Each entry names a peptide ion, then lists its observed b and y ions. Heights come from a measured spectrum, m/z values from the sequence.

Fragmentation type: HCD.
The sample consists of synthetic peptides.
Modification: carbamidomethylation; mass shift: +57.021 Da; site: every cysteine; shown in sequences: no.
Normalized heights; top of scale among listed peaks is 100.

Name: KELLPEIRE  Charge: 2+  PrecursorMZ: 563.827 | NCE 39
148.060:4 y1
258.145:14 b2
304.162:4 y2
322.174:4 y5++
371.229:16 b3
417.246:46 y3
484.313:7 b4
546.288:4 y4
643.341:100 y5
756.425:27 y6
869.509:48 y7
998.552:28 y8

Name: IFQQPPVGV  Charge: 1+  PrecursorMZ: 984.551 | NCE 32
261.160:3 b2
371.229:10 y4
389.218:5 b3
468.282:100 y5
517.277:3 b4
596.340:1 y6
614.330:2 b5
810.451:1 b7

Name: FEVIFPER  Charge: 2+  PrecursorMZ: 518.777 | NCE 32
175.119:12 y1
274.645:3 y4++
277.118:92 b2
304.162:1 y2
376.187:22 b3
401.214:32 y3
489.271:2 b4
548.283:75 y4
661.367:80 y5
760.435:100 y6
889.478:16 y7

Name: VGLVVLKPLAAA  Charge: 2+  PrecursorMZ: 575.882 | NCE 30
157.097:10 b2
161.092:22 y2
232.129:5 y3
270.181:100 b3
369.250:50 b4
442.266:60 y5
468.318:14 b5
570.361:35 y6
581.402:10 b6
683.445:53 y7
782.513:64 y8
881.582:32 y9
919.634:5 b9
990.671:12 b10
1051.687:8 y11
1061.708:3 b11

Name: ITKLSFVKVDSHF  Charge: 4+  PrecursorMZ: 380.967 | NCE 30
166.086:32 y1
215.139:5 b2
302.640:4 y5++
303.145:36 y2
343.234:20 b3
366.687:25 y6++
390.177:52 y3
416.222:16 y7++
436.243:13 y11+++
469.926:38 y12+++
489.756:24 y8++
505.204:50 y4
533.272:64 y9++
589.814:100 y10++
604.273:75 y5
653.861:13 y11++
732.367:65 y6
831.436:23 y7
978.504:10 y8
1065.536:9 y9

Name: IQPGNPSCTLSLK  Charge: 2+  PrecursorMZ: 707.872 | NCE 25
147.113:2 y1
242.150:25 b2
510.267:3 b5
587.300:100 y11++
651.330:1 y12++
721.391:2 y6
808.423:1 y7
905.476:13 y8
1019.519:2 y9
1076.541:3 y10
1173.593:63 y11

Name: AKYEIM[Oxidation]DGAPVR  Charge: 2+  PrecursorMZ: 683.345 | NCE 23
175.119:20 y1
200.139:55 b2
363.203:23 b3
371.240:34 y3
437.726:10 y8++
492.245:19 b4
499.299:34 y5
583.779:21 y10++
605.329:18 b5
614.326:18 y6
647.827:29 y11++
752.365:8 b6
761.361:39 y7
867.392:21 b7
874.445:34 y8
995.450:19 b9
1003.488:39 y9
1166.551:100 y10
1191.571:11 b11

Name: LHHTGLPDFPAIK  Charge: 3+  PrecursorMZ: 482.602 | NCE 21
147.113:2 y1
214.647:1 y4++
273.643:4 b5++
330.185:31 b6++
378.711:3 b7++
388.209:1 b3
394.221:100 y7++
428.287:5 y4
436.225:4 b8++
450.763:2 y8++
509.759:2 b9++
546.278:12 b5
575.355:6 y5
659.362:33 b6
666.857:1 y12++
690.382:8 y6
787.435:34 y7